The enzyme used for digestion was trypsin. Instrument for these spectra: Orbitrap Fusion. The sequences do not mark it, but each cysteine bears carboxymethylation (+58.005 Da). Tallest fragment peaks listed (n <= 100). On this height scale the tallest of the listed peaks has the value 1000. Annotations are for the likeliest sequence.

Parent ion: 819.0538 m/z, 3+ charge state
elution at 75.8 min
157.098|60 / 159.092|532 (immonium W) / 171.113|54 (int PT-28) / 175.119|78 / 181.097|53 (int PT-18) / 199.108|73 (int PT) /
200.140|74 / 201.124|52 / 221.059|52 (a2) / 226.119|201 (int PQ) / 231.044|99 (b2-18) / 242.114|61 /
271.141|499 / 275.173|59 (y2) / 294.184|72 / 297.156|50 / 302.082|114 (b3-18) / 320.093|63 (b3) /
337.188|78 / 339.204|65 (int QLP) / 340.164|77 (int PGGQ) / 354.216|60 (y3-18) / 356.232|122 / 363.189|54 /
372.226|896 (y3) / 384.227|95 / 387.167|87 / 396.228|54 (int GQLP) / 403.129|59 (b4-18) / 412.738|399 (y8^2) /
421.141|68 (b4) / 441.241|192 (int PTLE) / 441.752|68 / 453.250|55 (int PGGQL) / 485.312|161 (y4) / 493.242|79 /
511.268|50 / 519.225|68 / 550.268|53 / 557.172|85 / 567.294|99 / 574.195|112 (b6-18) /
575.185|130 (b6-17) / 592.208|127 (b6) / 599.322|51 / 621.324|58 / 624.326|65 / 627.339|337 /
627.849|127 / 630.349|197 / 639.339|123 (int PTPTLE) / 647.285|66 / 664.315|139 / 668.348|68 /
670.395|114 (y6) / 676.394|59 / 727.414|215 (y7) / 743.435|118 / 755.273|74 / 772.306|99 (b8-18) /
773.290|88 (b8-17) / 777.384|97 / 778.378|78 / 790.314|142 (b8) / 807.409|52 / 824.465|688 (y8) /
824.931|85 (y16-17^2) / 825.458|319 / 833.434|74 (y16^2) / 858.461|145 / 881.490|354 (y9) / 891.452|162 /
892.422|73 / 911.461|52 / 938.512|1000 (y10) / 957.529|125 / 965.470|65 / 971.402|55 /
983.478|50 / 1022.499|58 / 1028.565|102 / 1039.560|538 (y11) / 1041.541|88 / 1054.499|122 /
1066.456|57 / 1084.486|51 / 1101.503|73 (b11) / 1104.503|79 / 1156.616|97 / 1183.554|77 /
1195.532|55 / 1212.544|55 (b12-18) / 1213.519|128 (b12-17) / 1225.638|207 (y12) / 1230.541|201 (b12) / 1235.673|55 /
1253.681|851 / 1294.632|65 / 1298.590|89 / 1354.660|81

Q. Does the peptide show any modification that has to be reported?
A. No modifications to list.

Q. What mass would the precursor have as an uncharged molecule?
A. Multiplying (m/z − 1.00728) by 3 gives a neutral mass of 2454.140 Da.

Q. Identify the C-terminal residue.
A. Lysine, K.

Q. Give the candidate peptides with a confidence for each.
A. CSATGNPTPTLEWTGGPGGQLPQK
Est. probability: 99%
Close rivals: none found
Probably co-isolated: GVNLPGAAVDLPAVSEK, charge 2, m/z 818.95; its peaks: b2 (157.10), b3 (271.14), y3 (363.19), b4 (384.23), y6 (630.35), y7 (743.44), y8 (858.46), y9 (957.53), y10 (1028.57), y13 (1253.68)